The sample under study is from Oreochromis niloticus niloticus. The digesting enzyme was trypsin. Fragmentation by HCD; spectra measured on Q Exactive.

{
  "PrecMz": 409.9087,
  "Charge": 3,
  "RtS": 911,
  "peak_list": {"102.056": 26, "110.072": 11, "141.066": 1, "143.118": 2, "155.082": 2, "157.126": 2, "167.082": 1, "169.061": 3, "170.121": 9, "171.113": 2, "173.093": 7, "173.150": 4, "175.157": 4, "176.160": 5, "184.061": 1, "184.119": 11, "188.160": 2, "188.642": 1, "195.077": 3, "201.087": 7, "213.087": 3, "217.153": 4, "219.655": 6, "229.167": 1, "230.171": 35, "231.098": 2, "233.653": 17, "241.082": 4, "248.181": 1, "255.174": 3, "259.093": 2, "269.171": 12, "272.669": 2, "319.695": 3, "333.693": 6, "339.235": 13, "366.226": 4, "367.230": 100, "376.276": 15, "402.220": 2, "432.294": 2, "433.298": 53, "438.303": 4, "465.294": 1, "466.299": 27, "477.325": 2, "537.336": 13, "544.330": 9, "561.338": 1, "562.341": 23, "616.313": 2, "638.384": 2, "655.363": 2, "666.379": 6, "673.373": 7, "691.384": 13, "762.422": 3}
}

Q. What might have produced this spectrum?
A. [TMT6plex]-HVAEEGK[TMT6plex] 0.98

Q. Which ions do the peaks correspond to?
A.
mz,ion
376.276,y1
188.642,y1²⁺
433.298,y2
217.153,y2²⁺
562.341,y3
691.384,y4
762.422,y5
367.230,b1
184.119,b1²⁺
466.299,b2
233.653,b2²⁺
537.336,b3
269.171,b3²⁺
666.379,b4
333.693,b4²⁺
544.330,y3-H2O
272.669,y3-H2O²⁺
673.373,y4-H2O
339.235,a1
438.303,a2
638.384,a4
143.118,internal-VA-CO
171.113,internal-VA
173.093,internal-AE-CO
201.087,internal-AE
231.098,internal-EE-CO
241.082,internal-EE-H2O
259.093,internal-EE
102.056,immonium E
110.072,immonium H
230.171,intact tag